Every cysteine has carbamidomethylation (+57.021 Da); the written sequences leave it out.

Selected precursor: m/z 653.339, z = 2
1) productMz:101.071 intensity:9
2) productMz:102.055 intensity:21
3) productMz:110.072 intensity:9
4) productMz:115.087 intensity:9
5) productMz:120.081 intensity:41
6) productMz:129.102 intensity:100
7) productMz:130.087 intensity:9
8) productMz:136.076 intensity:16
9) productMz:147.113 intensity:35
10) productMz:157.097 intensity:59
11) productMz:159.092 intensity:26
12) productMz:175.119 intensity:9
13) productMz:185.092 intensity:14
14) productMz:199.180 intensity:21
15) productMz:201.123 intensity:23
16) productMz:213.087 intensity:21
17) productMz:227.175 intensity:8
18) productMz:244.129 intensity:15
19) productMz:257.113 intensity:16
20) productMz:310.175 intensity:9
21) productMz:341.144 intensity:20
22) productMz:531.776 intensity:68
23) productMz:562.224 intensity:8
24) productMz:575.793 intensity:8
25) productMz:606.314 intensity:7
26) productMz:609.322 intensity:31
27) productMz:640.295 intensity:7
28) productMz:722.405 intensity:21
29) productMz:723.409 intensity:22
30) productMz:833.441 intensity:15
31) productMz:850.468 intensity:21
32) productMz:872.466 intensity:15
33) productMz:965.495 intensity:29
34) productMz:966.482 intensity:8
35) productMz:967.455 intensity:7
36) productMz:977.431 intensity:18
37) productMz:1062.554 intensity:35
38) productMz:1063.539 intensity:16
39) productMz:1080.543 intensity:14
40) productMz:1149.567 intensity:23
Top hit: (+43.01)-ISPDQLADLYK - 99%
Modified residues: carbamylation on the N-terminus | Calculated monoisotopic mass: 1304.6612 Da | Explained intensity: 65% | Bonds covered: 8 of 10 | Species: Homo sapiens | Precursor neutral mass: 1304.663 Da | Order not fixed by the main ion series: A7-L9
Assigned peaks:
129.102: a1
531.776: y9 2+
157.097: b1
1062.554: y9
147.113: y1
609.322: y5
965.495: y8
1149.567: y10
722.405: y6
850.468: y7
213.087: PD internal
341.144: PDQ internal
136.076: immonium Y
244.129: b2
833.441: y7-NH3
185.092: SP internal
130.087: y1-NH3
310.175: y2
101.071: immonium Q
640.295: PDQLAD internal

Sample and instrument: The sample was prepared from Homo sapiens. Ion dissociation was performed by HCD.